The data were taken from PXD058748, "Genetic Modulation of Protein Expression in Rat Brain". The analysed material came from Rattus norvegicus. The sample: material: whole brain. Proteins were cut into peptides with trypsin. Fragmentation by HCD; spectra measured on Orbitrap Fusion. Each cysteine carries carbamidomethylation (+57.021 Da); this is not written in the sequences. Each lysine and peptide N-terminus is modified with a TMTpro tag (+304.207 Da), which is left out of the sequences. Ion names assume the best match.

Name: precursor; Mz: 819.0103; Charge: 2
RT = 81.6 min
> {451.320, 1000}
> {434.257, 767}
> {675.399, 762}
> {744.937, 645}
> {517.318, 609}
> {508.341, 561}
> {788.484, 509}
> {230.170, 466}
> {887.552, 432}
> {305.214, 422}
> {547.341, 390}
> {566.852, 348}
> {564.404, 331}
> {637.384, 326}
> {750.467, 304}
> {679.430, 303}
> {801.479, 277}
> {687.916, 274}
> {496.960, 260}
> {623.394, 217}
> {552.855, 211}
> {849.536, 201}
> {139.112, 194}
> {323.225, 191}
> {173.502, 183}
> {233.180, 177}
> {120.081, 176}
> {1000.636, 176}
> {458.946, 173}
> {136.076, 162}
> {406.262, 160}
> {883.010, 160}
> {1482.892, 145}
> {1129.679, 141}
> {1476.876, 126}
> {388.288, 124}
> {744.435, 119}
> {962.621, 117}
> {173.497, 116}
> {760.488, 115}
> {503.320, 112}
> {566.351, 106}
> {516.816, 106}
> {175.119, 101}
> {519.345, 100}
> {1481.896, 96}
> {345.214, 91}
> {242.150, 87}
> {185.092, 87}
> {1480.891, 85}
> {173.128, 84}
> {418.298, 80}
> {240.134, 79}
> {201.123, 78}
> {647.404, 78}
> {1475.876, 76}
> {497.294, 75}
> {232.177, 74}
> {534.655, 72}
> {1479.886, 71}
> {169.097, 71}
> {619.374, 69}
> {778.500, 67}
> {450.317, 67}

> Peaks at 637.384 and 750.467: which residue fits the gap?
gap=113.083; residue=leucine or isoleucine (L/I); residue mass=113.084

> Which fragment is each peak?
{"y1+ +K": 451.320, "y2+ +G": 508.341, "y3+ +E": 637.384, "y4+ +L": 750.467, "y5+ +V": 849.536, "y6+ +I": 962.621, "b1+ +E": 434.257, "b2+ +I": 547.341, "b3+ +Q": 675.399, "b4+ +I": 788.484, "b5+ +V": 887.552, "b6+ +L": 1000.636, "b7+ +E": 1129.679, "y3-H2O+": 619.374, "a1+": 406.262, "a2+": 519.345, "a3+": 647.404, "a4+": 760.488, "internal IQ": 242.150, "cleaved tag": 305.214}

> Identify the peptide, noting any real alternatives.
EIQIVLEGK
Estimated probability: 99%
Alternative assignments: nothing close

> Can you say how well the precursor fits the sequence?
theoretical_mz=819.0101; error=+0.2 ppm.

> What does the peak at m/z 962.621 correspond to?
The peak at m/z 962.621 is assigned to y6+, which represents the last 6 residues (IVLEGK), charge 1+.

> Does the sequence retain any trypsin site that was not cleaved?
Zero.